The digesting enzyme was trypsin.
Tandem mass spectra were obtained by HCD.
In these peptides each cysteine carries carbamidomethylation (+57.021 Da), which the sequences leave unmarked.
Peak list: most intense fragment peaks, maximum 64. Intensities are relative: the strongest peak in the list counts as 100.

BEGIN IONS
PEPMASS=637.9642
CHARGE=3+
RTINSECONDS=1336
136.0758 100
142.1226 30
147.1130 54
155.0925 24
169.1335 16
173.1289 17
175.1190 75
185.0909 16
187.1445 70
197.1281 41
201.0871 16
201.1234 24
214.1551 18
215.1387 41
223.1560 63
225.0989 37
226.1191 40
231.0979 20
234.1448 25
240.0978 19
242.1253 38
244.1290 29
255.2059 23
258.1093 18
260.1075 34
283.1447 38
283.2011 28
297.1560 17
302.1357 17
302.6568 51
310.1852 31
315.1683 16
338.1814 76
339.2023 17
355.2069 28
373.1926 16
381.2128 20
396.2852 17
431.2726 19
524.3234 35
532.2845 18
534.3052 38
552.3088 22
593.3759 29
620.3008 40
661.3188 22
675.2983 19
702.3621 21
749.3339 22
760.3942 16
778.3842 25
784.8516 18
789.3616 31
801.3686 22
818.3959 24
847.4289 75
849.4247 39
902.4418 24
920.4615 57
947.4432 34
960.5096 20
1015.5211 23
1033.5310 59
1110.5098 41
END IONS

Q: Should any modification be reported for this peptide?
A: Nope.

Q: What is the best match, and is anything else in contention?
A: LTEAMQQYEEEERQK
Posterior probability: 0.99

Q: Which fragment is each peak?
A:
m/z 136.0758: Imm-Y
m/z 147.1130: y1
m/z 187.1445: a2
m/z 197.1281: b2-H2O
m/z 215.1387: b2
m/z 302.1357: int TEA
m/z 431.2726: y3
m/z 675.2983: y10-NH3²⁺
m/z 749.3339: y11²⁺
m/z 784.8516: y12²⁺
m/z 801.3686: y6-NH3
m/z 818.3959: y6
m/z 947.4432: y7
m/z 1110.5098: y8